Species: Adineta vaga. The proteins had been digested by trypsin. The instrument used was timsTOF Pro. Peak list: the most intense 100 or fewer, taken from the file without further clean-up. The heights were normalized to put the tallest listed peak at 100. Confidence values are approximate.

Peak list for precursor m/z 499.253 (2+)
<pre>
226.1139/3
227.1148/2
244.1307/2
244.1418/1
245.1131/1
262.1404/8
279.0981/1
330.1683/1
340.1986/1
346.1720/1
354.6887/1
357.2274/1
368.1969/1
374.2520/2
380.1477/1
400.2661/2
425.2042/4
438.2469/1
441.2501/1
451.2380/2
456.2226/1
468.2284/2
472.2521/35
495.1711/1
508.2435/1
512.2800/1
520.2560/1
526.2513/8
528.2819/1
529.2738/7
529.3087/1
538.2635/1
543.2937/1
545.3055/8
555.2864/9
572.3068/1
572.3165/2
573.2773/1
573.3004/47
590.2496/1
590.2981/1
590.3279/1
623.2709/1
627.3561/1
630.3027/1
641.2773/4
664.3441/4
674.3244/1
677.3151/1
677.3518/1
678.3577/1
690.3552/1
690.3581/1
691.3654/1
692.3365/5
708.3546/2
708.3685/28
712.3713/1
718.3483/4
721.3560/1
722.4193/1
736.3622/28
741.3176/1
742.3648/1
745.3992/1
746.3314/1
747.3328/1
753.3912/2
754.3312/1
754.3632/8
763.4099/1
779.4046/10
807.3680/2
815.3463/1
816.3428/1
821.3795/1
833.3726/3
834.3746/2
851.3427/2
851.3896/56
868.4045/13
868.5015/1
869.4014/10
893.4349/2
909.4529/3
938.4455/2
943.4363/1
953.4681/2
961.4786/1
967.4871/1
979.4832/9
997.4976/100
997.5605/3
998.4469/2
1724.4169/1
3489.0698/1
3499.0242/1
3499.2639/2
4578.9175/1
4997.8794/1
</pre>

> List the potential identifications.
SRLDTYDK (0.99)

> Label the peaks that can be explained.
244.13 is y2-H2O; 244.14 is b2; 245.11 is y2-NH3; 262.14 is y2; 279.10 is internal-YD; 330.17 is internal-LDT; 340.20 is b3-NH3; 357.23 is b3; 380.15 is internal-DTY; 425.20 is y3; 472.25 is b4; 495.17 is internal-DTYD; 508.24 is y4-H2O; 526.25 is y4; 545.31 is a5; 555.29 is b5-H2O; 573.30 is b5; 623.27 is y5-H2O; 641.28 is y5; 708.37 is a6; 718.35 is b6-H2O; 736.36 is b6; 754.36 is y6; 833.37 is b7-H2O; 834.37 is b7-H2O+i; 851.39 is b7; 893.43 is y7-NH3; 997.50 is prec

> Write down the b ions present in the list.
b2, b3, b4, b5, b6 and b7.

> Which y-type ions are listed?
y2, y3, y4, y5 and y6.